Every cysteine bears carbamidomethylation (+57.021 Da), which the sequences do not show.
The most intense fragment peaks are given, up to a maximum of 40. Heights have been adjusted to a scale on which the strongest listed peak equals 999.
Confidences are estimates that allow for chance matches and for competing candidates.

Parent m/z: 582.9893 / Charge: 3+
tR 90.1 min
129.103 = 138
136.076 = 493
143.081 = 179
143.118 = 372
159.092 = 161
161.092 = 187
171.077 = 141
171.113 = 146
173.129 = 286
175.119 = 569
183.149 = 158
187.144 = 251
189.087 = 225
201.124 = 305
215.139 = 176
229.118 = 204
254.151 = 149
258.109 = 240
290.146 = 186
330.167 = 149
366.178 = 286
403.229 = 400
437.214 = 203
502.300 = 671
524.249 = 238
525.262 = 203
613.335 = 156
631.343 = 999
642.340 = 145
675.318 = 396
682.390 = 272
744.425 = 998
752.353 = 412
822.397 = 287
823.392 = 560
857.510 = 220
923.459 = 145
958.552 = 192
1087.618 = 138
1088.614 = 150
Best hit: STSLATVETLLEVLDR (99%)
Mods: none; Precursor mass error: +2.8 ppm; Explained intensity: 55%; Cleavages seen: 9 of 15; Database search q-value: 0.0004; Precursor neutral mass: 1745.946 Da; Residues whose order the peaks leave open: S1-T2, S3-E8
Annotation: 161.092 a2, 171.077 b2-H2O, 173.129 internal SL-CO, 175.119 y1, 187.144 internal TL-CO, 189.087 b2, 201.124 internal SL, 215.139 internal TL, 258.109 b3-H2O, 290.146 y2, 330.167 internal TVE, 403.229 y3, 502.300 y4, 613.335 y5-H2O, 631.343 y5, 642.340 b7-H2O, 744.425 y6, 857.510 y7, 958.552 y8
Another precursor seems to contribute: DLHASLDAVFGGNWNK (3+), giving 229.118 b2, 366.178 b3, 437.214 b4, 524.249 b5, 675.318 y6, 752.353 b7, 823.392 b8

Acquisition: Protein digestion was performed with trypsin. Peptides were fragmented with HCD.